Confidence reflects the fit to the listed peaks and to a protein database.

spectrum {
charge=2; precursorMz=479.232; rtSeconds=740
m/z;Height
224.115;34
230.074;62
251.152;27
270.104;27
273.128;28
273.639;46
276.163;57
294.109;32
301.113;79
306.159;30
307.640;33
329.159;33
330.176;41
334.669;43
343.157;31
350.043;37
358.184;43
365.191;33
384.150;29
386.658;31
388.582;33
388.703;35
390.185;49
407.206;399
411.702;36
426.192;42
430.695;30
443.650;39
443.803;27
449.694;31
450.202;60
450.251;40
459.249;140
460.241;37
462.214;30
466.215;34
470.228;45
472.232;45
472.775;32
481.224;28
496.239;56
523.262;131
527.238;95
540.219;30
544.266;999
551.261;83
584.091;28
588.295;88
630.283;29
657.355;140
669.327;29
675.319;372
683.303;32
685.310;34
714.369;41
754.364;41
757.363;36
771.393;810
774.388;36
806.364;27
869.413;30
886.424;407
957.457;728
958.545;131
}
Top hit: ADGGIHMTR
Estimated confidence: almost certain
Calculated monoisotopic mass: 956.4498 Da
Matched intensity: 65%
Backbone bonds with an ion: 7 of 8
Protein match: Helix-turn-helix DNA-binding protein RodZ (rodZ, A0A0H3C4V7)
Residues: 281-289
Organism: Caulobacter vibrioides
Neutral mass: 956.449 Da
Residues whose order the peaks leave open: T8-R9
Annotation: {"internal-IH": 251.152, "y2": 276.163, "b4": 301.113, "internal-GGIH": 365.191, "y3-NH3": 390.185, "y3": 407.206, "prec-H2O++": 470.228, "a6": 523.262, "y4-NH3": 527.238, "y4": 544.266, "b6": 551.261, "y5": 657.355, "y6": 714.369, "y7-NH3": 754.364, "y7": 771.393, "y8": 886.424, "prec": 957.457}

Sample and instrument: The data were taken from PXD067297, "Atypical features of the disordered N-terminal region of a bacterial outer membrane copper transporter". Species of origin: Caulobacter vibrioides NA1000. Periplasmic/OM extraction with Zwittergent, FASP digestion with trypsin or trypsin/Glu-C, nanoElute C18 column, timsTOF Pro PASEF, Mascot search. Conditions of this sample: strain: NA1000; medium: PYE. Protein digestion was performed with trypsin. What were the spectra measured on? timsTOF Pro.